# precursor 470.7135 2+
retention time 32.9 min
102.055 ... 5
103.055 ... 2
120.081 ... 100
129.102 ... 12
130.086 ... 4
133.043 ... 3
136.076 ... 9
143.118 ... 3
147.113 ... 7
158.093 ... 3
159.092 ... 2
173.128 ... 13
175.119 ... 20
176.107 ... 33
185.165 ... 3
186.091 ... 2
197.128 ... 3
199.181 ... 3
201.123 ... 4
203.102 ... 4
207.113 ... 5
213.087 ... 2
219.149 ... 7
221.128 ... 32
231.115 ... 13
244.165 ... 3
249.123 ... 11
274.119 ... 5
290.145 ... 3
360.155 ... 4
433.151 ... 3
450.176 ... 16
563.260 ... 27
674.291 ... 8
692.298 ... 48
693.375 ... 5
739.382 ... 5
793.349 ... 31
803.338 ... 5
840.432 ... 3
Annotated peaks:
- y1+, 175.12
- y2+, 290.15
- y3+, 450.18
- y4+, 563.26
- y5+, 692.30
- y6+, 793.35
- b2+, 249.12
- y1-NH3+, 158.09
- y3-NH3+, 433.15
- y5-H2O+, 674.29
- b2-H2O+, 231.12
- b3-H2O+, 360.16
- a2+, 221.13
- Imm-E, 102.06
- Imm-F, 120.08
- Imm-C(cam), 133.04
Leading candidate: FTELC[Carbamidomethyl]DR
Est. probability: 99%
Modified residues: carbamidomethylation on C5 | Formula: C39H61N11O14S | Theoretical neutral mass: 939.4120 Da | Cleavages seen: 6 of 6 | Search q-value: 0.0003 | Protein match: DUF1731 domain-containing protein (AXG93_786s1230, A0A176WIY7) | Position in protein: 338-344 | Precursor neutral mass: 939.412 Da

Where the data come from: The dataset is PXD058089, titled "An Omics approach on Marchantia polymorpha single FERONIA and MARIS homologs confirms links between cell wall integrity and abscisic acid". The biological source of the sample is Marchantia polymorpha. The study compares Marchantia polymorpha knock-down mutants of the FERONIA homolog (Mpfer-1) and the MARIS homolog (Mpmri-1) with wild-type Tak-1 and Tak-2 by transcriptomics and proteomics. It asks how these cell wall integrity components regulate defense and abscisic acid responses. The sample: run type: fraction series; material: thallus with rhizoids; pooled conditions: Tak-1, Tak-2, Mpfer-1, Mpmri-1; extract: strong cation exchange fractionation; fraction: SCX fraction 7. The protease used was trypsin. Recorded with HCD fragmentation (instrument: Q Exactive Plus).